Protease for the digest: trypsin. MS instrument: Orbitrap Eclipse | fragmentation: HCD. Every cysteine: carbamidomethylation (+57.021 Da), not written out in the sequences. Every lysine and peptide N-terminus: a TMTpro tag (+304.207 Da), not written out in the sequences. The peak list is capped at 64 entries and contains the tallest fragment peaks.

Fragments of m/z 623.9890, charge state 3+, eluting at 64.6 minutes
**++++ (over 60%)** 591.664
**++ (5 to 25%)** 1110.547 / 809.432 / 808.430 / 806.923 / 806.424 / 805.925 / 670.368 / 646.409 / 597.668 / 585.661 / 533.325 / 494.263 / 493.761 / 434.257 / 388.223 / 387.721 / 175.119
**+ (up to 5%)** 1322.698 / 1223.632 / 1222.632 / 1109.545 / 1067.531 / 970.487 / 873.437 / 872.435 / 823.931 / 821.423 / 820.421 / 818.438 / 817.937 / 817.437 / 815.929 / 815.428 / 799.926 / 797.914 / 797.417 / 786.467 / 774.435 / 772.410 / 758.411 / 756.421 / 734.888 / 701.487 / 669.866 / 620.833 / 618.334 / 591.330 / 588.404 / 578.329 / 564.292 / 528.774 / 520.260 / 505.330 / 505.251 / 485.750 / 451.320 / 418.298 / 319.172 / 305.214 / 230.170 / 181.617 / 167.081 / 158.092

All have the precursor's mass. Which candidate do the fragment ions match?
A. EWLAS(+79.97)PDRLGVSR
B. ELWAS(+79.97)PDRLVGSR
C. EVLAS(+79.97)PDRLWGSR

C = EVLAS(+79.97)PDRLWGSR.

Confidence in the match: near certain, 99%
Fragment matches:
mz,ion
493.761,y8++
533.325,b2
434.257,b1
387.721,y6++
175.119,y1
646.409,b3
618.334,y5
505.251,y4
786.467,b5-H3PO4
319.172,y3
591.330,p-H3PO4+++
669.866,y12-H3PO4++
305.214,tag ion
873.437,y7-NH3 M+1
774.435,y6
756.421,y6-H2O
158.092,y1-NH3
872.435,y7-NH3
505.330,a2